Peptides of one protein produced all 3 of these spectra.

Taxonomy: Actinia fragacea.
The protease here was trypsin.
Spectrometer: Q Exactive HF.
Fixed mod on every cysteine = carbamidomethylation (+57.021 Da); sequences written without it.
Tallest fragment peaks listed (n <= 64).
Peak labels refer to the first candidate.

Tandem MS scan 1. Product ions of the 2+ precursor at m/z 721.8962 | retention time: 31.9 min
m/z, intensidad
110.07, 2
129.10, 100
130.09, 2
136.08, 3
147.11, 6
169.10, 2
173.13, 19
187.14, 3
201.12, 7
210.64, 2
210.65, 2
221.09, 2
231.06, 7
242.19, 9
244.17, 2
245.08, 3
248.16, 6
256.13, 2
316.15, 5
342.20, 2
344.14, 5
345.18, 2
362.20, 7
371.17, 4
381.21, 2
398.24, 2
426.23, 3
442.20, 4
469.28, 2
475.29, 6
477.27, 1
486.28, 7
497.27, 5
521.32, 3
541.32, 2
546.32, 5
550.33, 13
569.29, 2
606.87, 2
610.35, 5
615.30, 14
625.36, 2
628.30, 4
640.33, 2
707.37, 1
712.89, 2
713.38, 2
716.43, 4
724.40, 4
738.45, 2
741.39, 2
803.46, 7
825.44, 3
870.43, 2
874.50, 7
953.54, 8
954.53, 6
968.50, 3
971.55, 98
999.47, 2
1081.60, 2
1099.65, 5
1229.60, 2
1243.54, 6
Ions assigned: 147.11 [y1] | 248.16 [y2] | 362.20 [y3] | 475.29 [y4] | 546.32 [y5] | 716.43 [y7] | 803.46 [y8] | 874.50 [y9] | 971.55 [y10] | 486.28 [y10(2+)] | 1099.65 [y11] | 550.33 [y11(2+)] | 606.87 [y12(2+)] | 231.06 [b2] | 344.14 [b3] | 569.29 [b5] | 640.33 [b6] | 968.50 [b10] | 129.10 [y1-H2O] | 130.09 [y1-NH3] | 345.18 [y3-NH3] | 953.54 [y10-H2O] | 954.53 [y10-NH3] | 477.27 [y10-H2O(2+)] | 541.32 [y11-H2O(2+)] | 316.15 [a3] | 712.89 [parent-H2O(2+)] | 713.38 [parent-NH3(2+)] | 169.10 [internal PA] | 242.19 [internal IK] | 256.13 [internal PAS] | 426.23 [internal PASGL] | 497.27 [internal PASGLA]
Suggested sequence: DDIKPASGLALNTK, confident, 99%

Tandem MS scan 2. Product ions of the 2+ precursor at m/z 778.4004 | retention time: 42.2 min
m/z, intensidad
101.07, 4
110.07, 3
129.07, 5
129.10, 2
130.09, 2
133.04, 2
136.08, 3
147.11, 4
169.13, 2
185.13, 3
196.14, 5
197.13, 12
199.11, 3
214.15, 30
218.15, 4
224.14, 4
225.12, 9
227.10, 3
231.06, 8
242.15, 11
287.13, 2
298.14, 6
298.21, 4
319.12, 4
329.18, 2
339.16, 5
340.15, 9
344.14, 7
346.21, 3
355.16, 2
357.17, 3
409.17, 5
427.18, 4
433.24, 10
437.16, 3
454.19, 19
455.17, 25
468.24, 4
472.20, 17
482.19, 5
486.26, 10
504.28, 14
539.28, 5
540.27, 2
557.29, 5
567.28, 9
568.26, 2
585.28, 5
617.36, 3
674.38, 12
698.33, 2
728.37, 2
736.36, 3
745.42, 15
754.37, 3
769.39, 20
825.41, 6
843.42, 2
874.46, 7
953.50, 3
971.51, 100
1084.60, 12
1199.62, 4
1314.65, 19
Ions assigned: 147.11 [y1] | 218.15 [y2] | 346.21 [y3] | 433.24 [y4] | 504.28 [y5] | 617.36 [y6] | 674.38 [y7] | 745.42 [y8] | 874.46 [y9] | 971.51 [y10] | 486.26 [y10(2+)] | 1084.60 [y11] | 1199.62 [y12] | 1314.65 [y13] | 242.15 [b2] | 357.17 [b3] | 472.20 [b4] | 585.28 [b5] | 129.10 [y1-H2O] | 130.09 [y1-NH3] | 953.50 [y10-H2O] | 224.14 [b2-H2O] | 225.12 [b2-NH3] | 339.16 [b3-H2O] | 340.15 [b3-NH3] | 454.19 [b4-H2O] | 455.17 [b4-NH3] | 567.28 [b5-H2O] | 568.26 [b5-NH3] | 101.07 [a1] | 214.15 [a2] | 329.18 [a3] | 557.29 [a5] | 769.39 [parent-H2O(2+)] | 129.07 [internal AG] | 185.13 [internal IA] | 199.11 [internal PE-CO] | 227.10 [internal PE] | 231.06 [internal DD] | 287.13 [internal ASQ] | 298.14 [internal PEA] | 344.14 [internal IDD] | 355.16 [internal PEAG] | 468.24 [internal PEAGI] | 539.28 [internal PEAGIA]
Suggested sequence: QIDDLPEAGIASQAK, confident, 99%

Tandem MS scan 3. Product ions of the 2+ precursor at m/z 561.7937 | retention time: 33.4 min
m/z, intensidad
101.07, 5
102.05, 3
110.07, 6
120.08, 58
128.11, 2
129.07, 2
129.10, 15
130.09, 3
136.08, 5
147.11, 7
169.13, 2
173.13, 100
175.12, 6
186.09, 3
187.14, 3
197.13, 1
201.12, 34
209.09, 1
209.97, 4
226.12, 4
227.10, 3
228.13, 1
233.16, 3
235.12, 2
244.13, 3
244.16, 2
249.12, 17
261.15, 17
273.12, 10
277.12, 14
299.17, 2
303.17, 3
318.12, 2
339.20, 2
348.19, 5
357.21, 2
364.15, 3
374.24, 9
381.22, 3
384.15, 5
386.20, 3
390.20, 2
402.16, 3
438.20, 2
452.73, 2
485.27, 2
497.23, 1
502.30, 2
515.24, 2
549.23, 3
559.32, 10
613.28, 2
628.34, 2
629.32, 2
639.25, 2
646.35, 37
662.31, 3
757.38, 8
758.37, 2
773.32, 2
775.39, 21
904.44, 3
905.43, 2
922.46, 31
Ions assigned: 147.11 [y1] | 261.15 [y2] | 374.24 [y3] | 502.30 [y4] | 559.32 [y5] | 646.35 [y6] | 775.39 [y7] | 922.46 [y8] | 201.12 [b2] | 348.19 [b3] | 129.10 [y1-H2O] | 130.09 [y1-NH3] | 244.13 [y2-NH3] | 357.21 [y3-NH3] | 485.27 [y4-NH3] | 628.34 [y6-H2O] | 629.32 [y6-NH3] | 757.38 [y7-H2O] | 904.44 [y8-H2O] | 905.43 [y8-NH3] | 452.73 [y8-H2O(2+)] | 173.13 [a2] | 186.09 [internal GQ] | 228.13 [internal LN] | 249.12 [internal FE-CO] | 273.12 [internal SGQ] | 277.12 [internal FE] | 299.17 [internal GQL] | 364.15 [internal FES] | 386.20 [internal SGQL] | 390.20 [internal LFE] | 402.16 [internal ESGQ] | 101.07 [imm(Q)] | 102.05 [imm(E)] | 120.08 [imm(F)]
Suggested sequence: SLFESGQLNK, confident, 99%

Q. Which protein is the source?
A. Uncharacterized protein LOC116287130 isoform X1 (LOC116287130, A0A6P8HAV6, Actinia tenebrosa).

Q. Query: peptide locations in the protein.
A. QIDDLPEAGIASQAK (112-126), DDIKPASGLALNTK (176-189), SLFESGQLNK (481-490).

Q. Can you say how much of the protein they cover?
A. The protein has 892 residues and they cover 39 of them (4%).